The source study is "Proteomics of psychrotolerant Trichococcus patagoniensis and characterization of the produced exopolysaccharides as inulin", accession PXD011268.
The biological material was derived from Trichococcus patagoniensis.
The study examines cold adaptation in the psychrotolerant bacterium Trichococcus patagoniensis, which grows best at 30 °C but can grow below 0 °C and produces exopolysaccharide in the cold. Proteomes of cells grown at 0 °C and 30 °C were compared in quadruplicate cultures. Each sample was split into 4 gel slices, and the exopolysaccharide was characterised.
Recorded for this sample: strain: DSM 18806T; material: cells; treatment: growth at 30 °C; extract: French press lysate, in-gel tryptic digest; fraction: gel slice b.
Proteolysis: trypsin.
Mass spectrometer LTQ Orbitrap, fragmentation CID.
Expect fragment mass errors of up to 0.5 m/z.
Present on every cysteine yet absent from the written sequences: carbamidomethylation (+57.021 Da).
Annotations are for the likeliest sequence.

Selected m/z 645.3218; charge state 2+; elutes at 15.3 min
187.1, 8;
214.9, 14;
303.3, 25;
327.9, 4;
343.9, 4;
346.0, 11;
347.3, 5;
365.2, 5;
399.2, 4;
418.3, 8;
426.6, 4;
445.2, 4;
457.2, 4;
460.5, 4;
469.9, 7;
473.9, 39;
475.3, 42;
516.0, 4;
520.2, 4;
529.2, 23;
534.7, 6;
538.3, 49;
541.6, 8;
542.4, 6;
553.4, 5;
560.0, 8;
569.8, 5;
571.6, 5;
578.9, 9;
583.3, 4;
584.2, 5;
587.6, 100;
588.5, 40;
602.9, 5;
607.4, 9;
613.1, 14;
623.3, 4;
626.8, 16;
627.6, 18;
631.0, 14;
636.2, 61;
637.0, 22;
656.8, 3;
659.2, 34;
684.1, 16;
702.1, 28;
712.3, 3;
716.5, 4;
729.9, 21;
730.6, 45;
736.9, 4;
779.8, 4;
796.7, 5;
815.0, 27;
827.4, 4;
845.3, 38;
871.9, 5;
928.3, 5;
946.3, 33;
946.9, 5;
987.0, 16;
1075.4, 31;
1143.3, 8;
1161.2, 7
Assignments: 303.3 = y2 +RK, 418.3 = y3 +D, 475.3 = y4 +G, 659.2 = y6 +AL, 730.6 = y7 +A, 845.3 = y8 +D, 946.3 = y9 +T, 473.9 = y9^2, 1075.4 = y10 +E, 538.3 = y10^2, 587.6 = y11^2 +V, 214.9 = b2 +DV, 343.9 = b3 +E, 445.2 = b4 +T, 560.0 = b5 +D, 631.0 = b6 +A, 702.1 = b7 +A, 815.0 = b8 +L, 1143.3 = b11 +GDR, 457.2 = y4-H2O, 712.3 = y7-H2O, 827.4 = y8-H2O, 928.3 = y9-H2O, 529.2 = y10-H2O^2, 578.9 = y11-H2O^2, 613.1 = b6-H2O, 684.1 = b7-H2O, 187.1 = a2, 636.2 = parent-H2O^2
Matches:
1) DVETDAALGDRK, probability 0.99
Molecular formula: C52H88N16O22
Calculated monoisotopic mass: 1288.6259 Da
Precursor mass error: +2.4 ppm
From protein: P-type Ca(2+) transporter (C8U37_10563, A0A2T5IMW7)
Position in protein: 185-196
Taxon: Trichococcus patagoniensis
Measured neutral mass: 1288.629 Da